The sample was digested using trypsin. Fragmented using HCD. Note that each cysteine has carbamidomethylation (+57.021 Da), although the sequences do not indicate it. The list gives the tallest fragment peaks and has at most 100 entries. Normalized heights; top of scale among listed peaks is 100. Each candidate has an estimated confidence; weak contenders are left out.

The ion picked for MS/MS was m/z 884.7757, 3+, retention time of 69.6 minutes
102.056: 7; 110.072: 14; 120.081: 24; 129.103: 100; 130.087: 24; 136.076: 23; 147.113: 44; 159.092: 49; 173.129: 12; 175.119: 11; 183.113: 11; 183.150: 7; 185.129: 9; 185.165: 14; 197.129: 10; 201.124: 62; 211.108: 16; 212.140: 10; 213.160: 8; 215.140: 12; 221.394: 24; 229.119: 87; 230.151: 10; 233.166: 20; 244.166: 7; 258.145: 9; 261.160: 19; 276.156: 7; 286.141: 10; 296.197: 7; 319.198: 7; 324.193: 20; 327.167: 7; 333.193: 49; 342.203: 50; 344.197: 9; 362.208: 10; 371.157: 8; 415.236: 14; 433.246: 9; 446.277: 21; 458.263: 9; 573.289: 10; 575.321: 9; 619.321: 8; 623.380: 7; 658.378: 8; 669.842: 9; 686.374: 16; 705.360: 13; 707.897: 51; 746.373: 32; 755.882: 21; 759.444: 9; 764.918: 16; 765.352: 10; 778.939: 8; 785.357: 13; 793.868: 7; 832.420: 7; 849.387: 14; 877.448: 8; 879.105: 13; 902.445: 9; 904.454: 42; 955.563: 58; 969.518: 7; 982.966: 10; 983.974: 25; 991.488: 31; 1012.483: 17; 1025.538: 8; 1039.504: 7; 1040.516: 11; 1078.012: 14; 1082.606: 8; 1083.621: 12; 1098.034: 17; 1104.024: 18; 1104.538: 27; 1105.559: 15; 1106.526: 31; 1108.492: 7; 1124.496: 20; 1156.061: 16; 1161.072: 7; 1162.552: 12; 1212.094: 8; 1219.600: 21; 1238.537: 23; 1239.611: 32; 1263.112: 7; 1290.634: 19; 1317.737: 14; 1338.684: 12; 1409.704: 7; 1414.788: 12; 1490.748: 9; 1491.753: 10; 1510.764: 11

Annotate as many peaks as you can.
m/z 102.056: immonium E
m/z 110.072: immonium H
m/z 129.103: y1-H2O
m/z 130.087: y1-NH3
m/z 136.076: immonium Y
m/z 147.113: y1
m/z 159.092: immonium W
m/z 212.140: b2-H2O
m/z 230.151: b2
m/z 333.193: y2
m/z 446.277: y3
m/z 458.263: b4
m/z 573.289: b5
m/z 575.321: y4
m/z 623.380: internal PVAIEL
m/z 658.378: a6
m/z 686.374: b6
m/z 707.897: y12++
m/z 759.444: y6
m/z 764.918: y13++
m/z 785.357: b13++
m/z 832.420: b7-NH3
m/z 849.387: b14++
m/z 879.105: parent-NH3+++
m/z 902.445: y15++
m/z 955.563: y8
m/z 982.966: b17++
m/z 983.974: y16++
m/z 1039.504: b18++
m/z 1040.516: y17++
m/z 1083.621: y9
m/z 1098.034: y18++
m/z 1104.024: b19++
m/z 1124.496: b9
m/z 1162.552: y19++
m/z 1212.094: y20++
m/z 1238.537: b10
m/z 1317.737: y11
m/z 1414.788: y12

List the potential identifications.
KTVEDIYCDNPPHQPVAIELWK
How sure: 0.99
Likely also present: EVIVGPDTTSYSLADLSPSTHYTAK, 3+, precursor 884.77. Ions: b2 229.119, y3 319.198, b3 342.203, y5 619.321, y8 904.454, y9 991.488, y11 1219.600, y12 1290.634, y14 1490.748